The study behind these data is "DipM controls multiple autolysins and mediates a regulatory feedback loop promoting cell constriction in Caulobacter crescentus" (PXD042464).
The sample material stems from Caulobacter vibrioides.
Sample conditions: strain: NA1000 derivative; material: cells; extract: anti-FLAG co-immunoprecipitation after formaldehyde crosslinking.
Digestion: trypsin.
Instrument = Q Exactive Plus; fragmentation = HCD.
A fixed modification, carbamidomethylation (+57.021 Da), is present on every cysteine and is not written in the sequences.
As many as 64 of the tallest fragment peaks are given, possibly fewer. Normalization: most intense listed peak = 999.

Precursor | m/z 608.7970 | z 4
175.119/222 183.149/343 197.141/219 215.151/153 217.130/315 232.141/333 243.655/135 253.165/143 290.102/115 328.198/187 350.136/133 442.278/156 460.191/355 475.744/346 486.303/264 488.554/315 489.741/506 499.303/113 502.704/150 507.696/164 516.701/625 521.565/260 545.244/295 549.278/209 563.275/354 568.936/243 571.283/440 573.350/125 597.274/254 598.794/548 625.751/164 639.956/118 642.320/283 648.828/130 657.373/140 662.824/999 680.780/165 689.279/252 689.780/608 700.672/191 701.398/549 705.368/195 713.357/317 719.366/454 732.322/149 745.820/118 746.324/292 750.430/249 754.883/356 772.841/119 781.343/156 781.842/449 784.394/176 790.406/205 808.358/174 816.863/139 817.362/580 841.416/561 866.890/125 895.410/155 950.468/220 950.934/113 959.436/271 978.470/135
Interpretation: unassigned
Observed mass: 2431.159 Da